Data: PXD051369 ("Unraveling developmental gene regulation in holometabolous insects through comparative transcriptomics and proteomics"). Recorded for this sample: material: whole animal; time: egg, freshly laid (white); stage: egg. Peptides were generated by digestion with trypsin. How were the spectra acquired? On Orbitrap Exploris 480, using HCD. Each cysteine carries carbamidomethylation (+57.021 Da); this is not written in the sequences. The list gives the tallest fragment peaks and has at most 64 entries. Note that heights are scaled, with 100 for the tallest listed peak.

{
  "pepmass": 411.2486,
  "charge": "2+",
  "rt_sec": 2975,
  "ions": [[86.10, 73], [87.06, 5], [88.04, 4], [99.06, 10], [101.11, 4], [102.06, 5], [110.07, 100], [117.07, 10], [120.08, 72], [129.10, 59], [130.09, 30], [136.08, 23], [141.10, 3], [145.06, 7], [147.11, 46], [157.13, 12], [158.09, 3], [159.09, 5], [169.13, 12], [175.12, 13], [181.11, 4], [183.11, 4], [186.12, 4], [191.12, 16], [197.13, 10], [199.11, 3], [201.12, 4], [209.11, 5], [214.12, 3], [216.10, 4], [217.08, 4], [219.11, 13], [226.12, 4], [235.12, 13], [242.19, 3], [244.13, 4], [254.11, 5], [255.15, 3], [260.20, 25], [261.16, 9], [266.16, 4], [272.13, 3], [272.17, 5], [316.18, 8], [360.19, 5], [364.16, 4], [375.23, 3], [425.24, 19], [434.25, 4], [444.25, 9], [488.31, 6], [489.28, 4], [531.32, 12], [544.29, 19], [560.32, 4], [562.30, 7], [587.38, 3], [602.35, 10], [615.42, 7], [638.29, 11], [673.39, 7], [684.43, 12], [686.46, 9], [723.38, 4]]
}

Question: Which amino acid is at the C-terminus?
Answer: Lysine, written K.

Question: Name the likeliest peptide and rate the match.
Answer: HPVLDLK
Probability correct: 99%

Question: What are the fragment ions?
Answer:
mz,ion
86.10,immonium L/I
88.04,immonium D
101.11,immonium K
110.07,immonium H
129.10,y1-H2O
130.09,y1-NH3
147.11,y1
169.13,internal PV-CO
197.13,internal PV
235.12,b2
242.19,y2-H2O
260.20,y2
316.18,b3-H2O
375.23,y3
425.24,internal PVLD
488.31,y4
544.29,b5-H2O
562.30,b5
587.38,y5
684.43,y6

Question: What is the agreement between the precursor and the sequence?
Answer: The theoretical value, m/z 411.2476, yields a relative error of +2.4 ppm.

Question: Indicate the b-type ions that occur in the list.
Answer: b2 and b5.

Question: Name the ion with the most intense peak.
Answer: That peak, m/z 110.07, is immonium H: the immonium ion of histidine.

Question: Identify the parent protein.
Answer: Apolipophorins (A0A8R2AHC4), residues 1878 to 1884 (shared; other genes: 2).